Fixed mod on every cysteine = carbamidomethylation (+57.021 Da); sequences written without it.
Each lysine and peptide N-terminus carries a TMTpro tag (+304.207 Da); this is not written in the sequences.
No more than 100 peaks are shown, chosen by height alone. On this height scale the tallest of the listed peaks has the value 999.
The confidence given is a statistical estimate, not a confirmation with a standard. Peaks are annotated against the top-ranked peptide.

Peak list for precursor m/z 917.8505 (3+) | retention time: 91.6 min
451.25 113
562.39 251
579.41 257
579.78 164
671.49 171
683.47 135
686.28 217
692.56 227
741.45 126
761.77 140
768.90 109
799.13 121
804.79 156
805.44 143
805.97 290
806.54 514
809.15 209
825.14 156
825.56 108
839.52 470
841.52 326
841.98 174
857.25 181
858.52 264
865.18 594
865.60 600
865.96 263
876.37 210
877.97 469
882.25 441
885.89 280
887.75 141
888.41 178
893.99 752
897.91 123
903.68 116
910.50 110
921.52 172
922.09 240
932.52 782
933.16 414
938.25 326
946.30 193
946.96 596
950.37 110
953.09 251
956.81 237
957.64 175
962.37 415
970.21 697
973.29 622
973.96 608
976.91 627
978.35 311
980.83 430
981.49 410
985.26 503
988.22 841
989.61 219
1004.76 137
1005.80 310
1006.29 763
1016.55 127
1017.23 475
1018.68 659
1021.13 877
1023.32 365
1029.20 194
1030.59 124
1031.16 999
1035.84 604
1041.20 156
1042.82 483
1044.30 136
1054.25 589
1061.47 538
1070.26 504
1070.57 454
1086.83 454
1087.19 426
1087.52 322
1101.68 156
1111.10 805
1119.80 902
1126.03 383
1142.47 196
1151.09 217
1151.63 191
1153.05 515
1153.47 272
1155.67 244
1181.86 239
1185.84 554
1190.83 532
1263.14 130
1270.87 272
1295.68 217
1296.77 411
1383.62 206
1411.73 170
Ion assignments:
y1 +K: 451.25
y2 +Q: 579.41
y4 +FL: 839.52
y5 +A: 910.50
y6 +C: 1070.57
y8 +EA: 1270.87
y9 +L: 1383.62
b5^2: 579.78
b8^2 +PLL: 741.45
b9^2 +E: 805.97
b11^2 +AC: 921.52
b13^2 +AF: 1030.59
b14^2 +L: 1087.19
b15^2 +Q: 1151.09
y3 or y9^2: 692.56
Rank 1: KCSSSPLLEACAFLQK (very high, 99%)
Elemental formula: C103[13C]21H206N24[15N]6O34S2; Mass error: +0.6 ppm; Matched intensity: 10%; Cleavages seen: 10 of 15; Precursor neutral mass: 2750.530 Da; Residues the ladder does not order: K1-S5, P6-L7

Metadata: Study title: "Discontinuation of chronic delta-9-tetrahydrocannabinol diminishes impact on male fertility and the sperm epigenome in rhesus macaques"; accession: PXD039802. The biological material was derived from Macaca mulatta. Proteolytic enzyme: trypsin. Spectrometer: Orbitrap Fusion. Expect fragment mass errors of up to 0.5 m/z.